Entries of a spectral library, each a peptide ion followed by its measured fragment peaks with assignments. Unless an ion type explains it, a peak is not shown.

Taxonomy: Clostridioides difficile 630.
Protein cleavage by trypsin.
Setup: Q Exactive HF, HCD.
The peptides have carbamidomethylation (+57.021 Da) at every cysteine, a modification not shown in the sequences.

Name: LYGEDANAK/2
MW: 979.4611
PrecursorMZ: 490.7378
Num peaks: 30
102.055 1 immonium E
129.103 9 y1-H2O
130.087 3 y1-NH3
136.076 100 immonium Y
147.113 3 y1
159.077 1 internal GE-CO
186.087 1 internal AN
187.071 4 internal GE
200.139 1 y2-H2O
218.150 6 y2
221.093 1 internal YG
249.160 55 a2
257.127 1 internal ANA
277.154 6 b2
301.114 3 internal DAN
302.097 5 internal GED
315.168 5 y3-NH3
332.194 10 y3
334.177 1 b3
373.136 4 internal GEDA
386.202 1 y4-NH3
403.232 11 y4
501.230 1 y5-NH3
518.259 10 y5
647.300 4 y6
686.310 4 y7-H2O
687.292 3 y7-NH3
704.322 69 y7
850.352 1 y8-NH3
867.385 22 y8
Posterior probability: 0.99

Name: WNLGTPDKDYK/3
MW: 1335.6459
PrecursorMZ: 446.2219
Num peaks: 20
129.103 71 y1-H2O
130.087 22 y1-NH3
136.076 13 immonium Y
147.113 36 y1
159.092 100 immonium W
284.104 26 b2-NH3
292.166 8 y2-H2O
301.128 5 b2
310.176 76 y2
341.184 15 internal PDK
359.157 8 internal DKD
383.191 15 y6++
425.203 11 y3
456.210 37 internal PDKD
553.299 15 y4
619.274 10 internal PDKDY
668.325 9 y5
765.379 38 y6
905.434 9 y8-H2O
923.446 20 y8
Posterior probability: 0.99

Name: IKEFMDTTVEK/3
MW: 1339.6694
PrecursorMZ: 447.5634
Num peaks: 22
102.055 10 immonium E
104.054 20 immonium M
120.081 47 immonium F
129.103 100 y1-H2O
130.087 31 y1-NH3
147.113 32 y1
242.187 8 b2
258.145 50 y2-H2O
276.156 40 y2
324.155 3 y8+++
371.231 4 b3
375.224 28 y3
405.213 4 internal KEF
433.209 11 b7++
476.272 29 y4
518.299 7 b4
577.319 27 y5
674.333 15 y6-H2O
692.347 37 y6
805.385 6 y7-H2O
952.441 4 y8-H2O
970.453 7 y8
Posterior probability: 0.99

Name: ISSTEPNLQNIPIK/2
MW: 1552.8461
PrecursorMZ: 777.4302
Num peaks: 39
102.056 3 immonium E
129.102 15 y1-H2O
130.086 9 y1-NH3
147.113 13 y1
171.076 11 internal ST-H2O
173.129 11 a2
183.112 7 b2-H2O
183.149 10 internal IP-CO
189.087 3 internal ST
201.123 17 b2
211.144 8 internal IP
212.103 10 internal PN
213.087 7 internal TE-H2O
231.098 8 internal TE
260.196 2 y2
270.143 10 b3-H2O
325.187 9 internal PNL
356.191 7 internal NLQ
357.249 49 y3
371.192 6 b4-H2O
405.160 10 internal SSTE
453.246 7 internal PNLQ
470.334 6 y4
500.237 5 b5-H2O
518.811 21 y9++
567.290 13 internal PNLQN
584.381 11 y5
680.374 29 internal PNLQNI
695.413 6 y6-NH3
712.431 7 y6
825.516 7 y7
939.555 8 y8
1019.581 5 y9-NH3
1036.616 100 y9
1147.656 2 y10-H2O
1165.651 9 y10
1266.703 3 y11
1353.734 6 y12
1440.773 2 y13
Posterior probability: 0.99

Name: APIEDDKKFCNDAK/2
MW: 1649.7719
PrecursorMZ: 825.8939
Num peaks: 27
120.082 22 immonium F
129.103 73 y1-H2O
130.086 15 y1-NH3
133.043 13 immonium C(cam)
141.103 96 a2
147.113 15 y1
169.097 85 b2
218.150 62 y2
282.182 11 b3
333.177 11 y3
411.225 18 b4
447.222 15 y4
526.249 13 b5
607.252 41 y5
641.277 22 b6
754.315 73 y6
781.875 12 y13-NH3++
790.380 100 y13++
816.884 38 precursor-H2O++
882.414 65 y7
1010.511 45 y8
1044.534 18 b9
1125.533 49 y9
1240.551 43 y10
1369.605 53 y11
1433.623 16 b12
1482.697 22 y12
Posterior probability: 0.99